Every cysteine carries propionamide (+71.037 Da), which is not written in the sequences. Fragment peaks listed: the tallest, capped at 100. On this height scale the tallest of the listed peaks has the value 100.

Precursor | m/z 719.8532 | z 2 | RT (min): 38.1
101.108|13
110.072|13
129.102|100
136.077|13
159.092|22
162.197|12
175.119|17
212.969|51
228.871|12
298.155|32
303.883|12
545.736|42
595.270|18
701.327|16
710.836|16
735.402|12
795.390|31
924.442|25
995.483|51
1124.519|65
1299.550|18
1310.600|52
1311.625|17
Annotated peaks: 175.119 y1 +R; 795.390 y7; 924.442 y8 +E; 995.483 y9 +A; 1124.519 y10 +E; 1310.600 y11 +W; 701.327 b6; 298.155 b2-NH3; 101.108 a1; 710.836 prec-H2O++; 136.077 immonium Y; 159.092 immonium W
Likeliest peptide: KWEAEGYAESLR (medium) / KWEAADYAESLR (very low)
Observed mass: 1437.692 Da

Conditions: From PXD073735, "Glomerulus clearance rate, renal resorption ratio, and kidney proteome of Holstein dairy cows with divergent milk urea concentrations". The material is from Bos taurus. Experimental condition: strain: German Holstein; material: kidney cortex and medulla; medium: total mixed ration, 15% crude protein. Proteolysis: trypsin. Instrument for these spectra: Q Exactive HF.